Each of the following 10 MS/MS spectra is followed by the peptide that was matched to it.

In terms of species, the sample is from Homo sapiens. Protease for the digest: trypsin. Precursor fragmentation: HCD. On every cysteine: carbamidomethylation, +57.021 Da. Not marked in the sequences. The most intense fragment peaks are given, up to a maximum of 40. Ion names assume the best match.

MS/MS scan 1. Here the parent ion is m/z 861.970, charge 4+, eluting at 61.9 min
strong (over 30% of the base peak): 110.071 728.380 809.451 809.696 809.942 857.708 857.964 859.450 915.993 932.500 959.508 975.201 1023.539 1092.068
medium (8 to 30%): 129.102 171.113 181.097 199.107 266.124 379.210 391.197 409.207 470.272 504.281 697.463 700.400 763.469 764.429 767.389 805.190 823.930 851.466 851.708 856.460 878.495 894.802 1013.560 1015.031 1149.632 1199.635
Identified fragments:
- y4, 470.272
- y6²⁺, 379.210
- y12²⁺, 767.389
- y13²⁺, 823.930
- y14²⁺, 859.450
- y15²⁺, 915.993
- y16²⁺, 959.508
- y17²⁺, 1023.539
- y18²⁺, 1092.068
- y18³⁺, 728.380
- y22³⁺, 856.460
- y23³⁺, 894.802
- y24³⁺, 932.500
- y25³⁺, 975.201
- b4, 409.207
- b7, 763.469
- b8, 878.495
- b13²⁺, 700.400
- b14²⁺, 764.429
- y17-NH3²⁺, 1015.031
- b4-H2O, 391.197
- b5-H2O, 504.281
- parent-NH3⁴⁺, 857.708
- internal-GI, 171.113
- internal-PT-H2O, 181.097
- internal-PT, 199.107
- internal-HQ, 266.124
- imm(H), 110.071
- parent-NH3⁴⁺ iso1, 857.964
Hits:
* [-17.0265]-QVPTLKIDGITIHQSLAIIEYLEEMRPTPR [high]

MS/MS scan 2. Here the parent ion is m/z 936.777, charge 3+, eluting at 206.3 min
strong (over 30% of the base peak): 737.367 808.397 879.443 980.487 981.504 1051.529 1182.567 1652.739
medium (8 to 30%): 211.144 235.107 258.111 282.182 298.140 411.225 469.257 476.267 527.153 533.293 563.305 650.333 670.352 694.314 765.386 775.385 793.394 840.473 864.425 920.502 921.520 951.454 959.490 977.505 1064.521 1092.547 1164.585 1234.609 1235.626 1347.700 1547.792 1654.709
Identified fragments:
- y4, 476.267
- y5, 563.305
- y6, 650.333
- y7, 737.367
- y8, 808.397
- y9, 879.443
- y10, 980.487
- y11, 1051.529
- y12, 1182.567
- b5, 694.314
- b6, 793.394
- b7, 864.425
- b8, 977.505
- b9, 1092.547
- b6-H2O, 775.385
- b8-H2O, 959.490
Hits:
* EKLCYVALDFEQEMATAASSSSLEK as its M+1 isotope [fairly high]

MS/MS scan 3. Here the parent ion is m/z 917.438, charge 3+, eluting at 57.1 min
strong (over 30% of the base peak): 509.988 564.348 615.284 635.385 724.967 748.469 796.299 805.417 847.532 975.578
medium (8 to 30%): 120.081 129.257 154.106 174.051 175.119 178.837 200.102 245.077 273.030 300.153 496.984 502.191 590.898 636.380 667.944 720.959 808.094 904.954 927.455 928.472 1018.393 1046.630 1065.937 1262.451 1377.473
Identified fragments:
- y1, 175.119
- y4, 564.348
- y5, 635.385
- y6, 748.469
- y7, 847.532
- y9, 1046.630
- b8, 1018.393
- b10, 1262.451
- b11, 1377.473
- b13²⁺, 796.299
- internal-DLA, 300.153
Hits:
* RSEEEEEEDEDVDLAQVLAYLLR [fairly high]

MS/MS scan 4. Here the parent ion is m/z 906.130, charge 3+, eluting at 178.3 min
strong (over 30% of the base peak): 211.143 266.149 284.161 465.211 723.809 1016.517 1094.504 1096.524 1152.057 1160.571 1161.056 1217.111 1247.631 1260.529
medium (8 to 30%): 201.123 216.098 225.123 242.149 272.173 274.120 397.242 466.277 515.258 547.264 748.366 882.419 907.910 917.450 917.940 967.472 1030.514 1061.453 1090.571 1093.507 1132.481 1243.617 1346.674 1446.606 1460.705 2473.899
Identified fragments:
- y6, 748.366
- y11, 1247.631
- y16²⁺, 917.450
- y18²⁺, 1016.517
- y19²⁺, 1096.524
- y20²⁺, 1160.571
- y21²⁺, 1217.111
- b2, 284.161
- b3, 397.242
- y20-NH3²⁺, 1152.057
- b2-H2O, 266.149
- internal-QI, 242.149
Hits:
* [+42.0106]-LQIQCVVEDDKVGTDLLEEEITK [fairly high]

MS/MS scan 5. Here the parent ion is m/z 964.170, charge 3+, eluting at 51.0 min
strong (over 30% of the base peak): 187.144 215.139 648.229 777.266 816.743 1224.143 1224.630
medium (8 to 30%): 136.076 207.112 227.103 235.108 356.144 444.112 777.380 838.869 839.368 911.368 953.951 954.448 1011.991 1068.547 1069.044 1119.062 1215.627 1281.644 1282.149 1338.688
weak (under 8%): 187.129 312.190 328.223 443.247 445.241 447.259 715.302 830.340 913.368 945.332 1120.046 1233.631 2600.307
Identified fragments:
- y4, 445.241
- y18²⁺, 1011.991
- y19²⁺, 1068.547
- y20²⁺, 1119.062
- y22²⁺, 1224.143
- y23²⁺, 1281.644
- b2, 215.139
- b3, 328.223
- b4, 443.247
- y17-NH3²⁺, 953.951
- y22-NH3²⁺, 1215.627
- a2, 187.144
- internal-PLT, 312.190
- y17-NH3²⁺ iso1, 954.448
- y19²⁺ iso1, 1069.044
- y23²⁺ iso1, 1282.149
Hits:
* TILDPLTLVQGNQNEDKHLVTDNPSK as its M+1 isotope [fairly high]

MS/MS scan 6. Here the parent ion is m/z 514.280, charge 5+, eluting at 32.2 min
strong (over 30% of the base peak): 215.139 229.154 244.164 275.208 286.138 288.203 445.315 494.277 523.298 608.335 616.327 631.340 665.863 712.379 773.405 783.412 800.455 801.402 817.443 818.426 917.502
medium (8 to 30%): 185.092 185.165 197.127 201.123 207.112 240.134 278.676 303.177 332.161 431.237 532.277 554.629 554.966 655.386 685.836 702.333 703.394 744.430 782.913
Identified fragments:
- y2, 275.208
- y4, 445.315
- y6, 703.394
- y7, 818.426
- y8, 917.502
- y9²⁺, 523.298
- y11²⁺, 616.327
- y12²⁺, 665.863
- y14²⁺, 782.913
- y15³⁺, 554.629
- b2, 286.138
- y5-H2O²⁺, 278.676
- y7-NH3, 801.402
- b14-NH3²⁺, 817.443
- internal-PSF, 332.161
- y15³⁺ iso1, 554.966
- y14²⁺ iso1, 783.412
Hits:
* [+43.0058]-ELLHKELPSFVGEKVDEEGLKK [high]

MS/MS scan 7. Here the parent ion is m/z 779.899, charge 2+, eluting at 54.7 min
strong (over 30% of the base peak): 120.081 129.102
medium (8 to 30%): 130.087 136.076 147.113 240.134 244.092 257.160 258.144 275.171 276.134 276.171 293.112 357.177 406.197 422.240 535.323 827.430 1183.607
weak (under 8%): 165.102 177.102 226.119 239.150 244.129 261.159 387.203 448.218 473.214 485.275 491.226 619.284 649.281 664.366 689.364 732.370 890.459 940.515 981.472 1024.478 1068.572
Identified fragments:
- y1, 147.113
- y2, 275.171
- y3, 422.240
- y4, 535.323
- y5, 664.366
- y6, 827.430
- y7, 940.515
- y8, 1068.572
- y9, 1183.607
- b4, 491.226
- b5, 619.284
- b6, 732.370
- b7²⁺, 448.218
- b8, 1024.478
- y1-H2O, 129.102
- y1-NH3, 130.087
- y2-H2O, 257.160
- y2-NH3, 258.144
- b4-H2O, 473.214
- internal-DQ, 244.092
- internal-KD, 244.129
- internal-IF, 261.159
- internal-FQ, 276.134
- internal-FK, 276.171
- internal-YE, 293.112
- internal-DQI, 357.177
- internal-IYE, 406.197
- internal-KDQI, 485.275
- imm(F), 120.081
- imm(Y), 136.076
Hits:
* [+43.0058]-GFKDQIYEIFQK [high]

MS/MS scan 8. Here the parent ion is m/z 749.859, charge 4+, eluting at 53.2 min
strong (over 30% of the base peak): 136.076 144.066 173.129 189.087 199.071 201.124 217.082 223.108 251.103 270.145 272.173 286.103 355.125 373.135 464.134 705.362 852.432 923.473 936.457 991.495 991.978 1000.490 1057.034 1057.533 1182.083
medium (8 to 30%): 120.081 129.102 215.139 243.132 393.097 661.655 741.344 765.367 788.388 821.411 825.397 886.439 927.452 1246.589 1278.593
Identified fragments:
- y10, 1278.593
- y13²⁺, 821.411
- y15²⁺, 936.457
- y16²⁺, 1000.490
- y17²⁺, 1057.034
- y19²⁺, 1182.083
- y19³⁺, 788.388
- y20²⁺, 1246.589
- b2, 217.082
- y1-H2O, 129.102
- y15-H2O²⁺, 927.452
- y16-H2O²⁺, 991.495
- y16-NH3²⁺, 991.978
- b2-H2O, 199.071
- b3-H2O, 286.103
- b4-H2O, 373.135
- a2, 189.087
- internal-SL-CO, 173.129
- internal-SL, 201.124
- internal-LE-CO, 215.139
- internal-SY-CO, 223.108
- internal-LE, 243.132
- internal-SY, 251.103
- imm(Y), 136.076
- y17²⁺ iso1, 1057.533
Hits:
* DTSSLESYLQTELHLYTEQSHKEEK as its M+1 isotope [fairly high]

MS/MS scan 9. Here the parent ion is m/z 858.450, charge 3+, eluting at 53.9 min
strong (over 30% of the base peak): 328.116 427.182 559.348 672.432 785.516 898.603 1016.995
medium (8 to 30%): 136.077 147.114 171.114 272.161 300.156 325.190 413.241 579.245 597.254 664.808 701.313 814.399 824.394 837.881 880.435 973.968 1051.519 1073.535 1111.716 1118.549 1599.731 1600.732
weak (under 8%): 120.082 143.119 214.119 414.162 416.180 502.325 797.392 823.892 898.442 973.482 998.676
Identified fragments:
- y1, 147.114
- y4, 502.325
- y5, 559.348
- y6, 672.432
- y7, 785.516
- y8, 898.603
- y10, 1111.716
- b2, 214.119
- internal-IGE, 300.156
- internal-IIGE, 413.241
- internal-TAQD, 416.180
Hits:
* [+43.0058]-VATAQDDVTGDGTTSNVLIIGELLK [fairly high]

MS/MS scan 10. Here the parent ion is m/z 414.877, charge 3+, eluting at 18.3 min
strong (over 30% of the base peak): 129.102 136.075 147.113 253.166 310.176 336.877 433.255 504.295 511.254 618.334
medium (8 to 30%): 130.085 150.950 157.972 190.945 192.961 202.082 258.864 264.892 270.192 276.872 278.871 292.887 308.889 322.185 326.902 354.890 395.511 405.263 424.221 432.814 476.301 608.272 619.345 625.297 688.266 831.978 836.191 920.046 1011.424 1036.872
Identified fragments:
- y1, 147.113
- y2, 310.176
- y3, 424.221
- y4, 511.254
- y5, 625.297
- b2, 270.192
- b3, 433.255
- b4, 504.295
- b5, 618.334
- y1-H2O, 129.102
- y1-NH3, 130.085
- y5-NH3, 608.272
- b2-NH3, 253.166
- a3, 405.263
- a4, 476.301
- internal-NS, 202.082
- imm(Y), 136.075
Hits:
* LRYANNSNYK [high]